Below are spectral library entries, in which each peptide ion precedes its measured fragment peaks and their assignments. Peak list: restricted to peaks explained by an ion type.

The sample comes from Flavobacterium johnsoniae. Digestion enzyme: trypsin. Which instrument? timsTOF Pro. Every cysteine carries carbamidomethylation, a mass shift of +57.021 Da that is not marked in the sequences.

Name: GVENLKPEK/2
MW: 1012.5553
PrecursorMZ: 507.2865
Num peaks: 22
244.093 6 int(EN)
258.146 2 a3
286.142 2 b3
373.210 43 y3
400.185 3 b4
420.238 10 y7-H2O++
470.266 3 y8-NH3++
483.298 3 y4-H2O
496.242 11 b5-NH3
498.781 3 precursor-NH3++
501.308 26 y4
614.385 22 y5
721.388 4 b7-NH3
728.435 31 y6
738.424 8 b7
839.463 14 y7-H2O
840.452 5 y7-NH3
850.436 8 b8-NH3
857.470 77 y7
867.449 3 b8
956.540 8 y8
1013.568 100 precursor
Estimated confidence: 99%